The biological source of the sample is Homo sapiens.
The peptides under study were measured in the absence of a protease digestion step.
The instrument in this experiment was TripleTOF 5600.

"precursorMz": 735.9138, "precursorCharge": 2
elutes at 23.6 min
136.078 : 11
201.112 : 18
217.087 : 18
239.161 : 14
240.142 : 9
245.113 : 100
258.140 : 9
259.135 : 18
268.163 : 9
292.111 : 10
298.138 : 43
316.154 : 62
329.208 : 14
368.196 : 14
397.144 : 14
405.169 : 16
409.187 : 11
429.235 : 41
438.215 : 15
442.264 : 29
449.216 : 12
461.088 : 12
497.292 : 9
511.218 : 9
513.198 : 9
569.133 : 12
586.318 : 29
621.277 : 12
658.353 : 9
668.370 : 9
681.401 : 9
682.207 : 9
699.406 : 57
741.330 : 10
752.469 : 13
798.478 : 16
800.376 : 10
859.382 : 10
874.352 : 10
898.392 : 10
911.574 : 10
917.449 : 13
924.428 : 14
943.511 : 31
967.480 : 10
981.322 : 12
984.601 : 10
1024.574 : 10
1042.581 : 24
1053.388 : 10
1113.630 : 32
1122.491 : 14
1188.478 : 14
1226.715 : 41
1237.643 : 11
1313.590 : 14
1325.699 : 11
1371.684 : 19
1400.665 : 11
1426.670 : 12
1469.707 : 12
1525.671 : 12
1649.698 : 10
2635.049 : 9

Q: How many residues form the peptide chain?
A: A total of 14 residues.

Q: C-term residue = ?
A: The residue is glutamate (E).

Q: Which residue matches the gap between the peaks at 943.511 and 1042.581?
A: A difference of 99.070 is observed; it matches valine (V), residue mass 99.068.

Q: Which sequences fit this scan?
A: DTVIVGTVKAELPE (0.99)

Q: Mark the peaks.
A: 245.113 (y2), 316.154 (b3), 298.138 (b3-H2O), 429.235 (b4), 1226.715 (b12), 1113.630 (b11), 943.511 (y9), 442.264 (internal KAEL), 1042.581 (y10), 217.087 (b2), 1024.574 (y10-H2O), 984.601 (b10), 668.370 (b7-H2O)

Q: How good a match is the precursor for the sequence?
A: +10.4 ppm, based on a calculated m/z of 735.9061.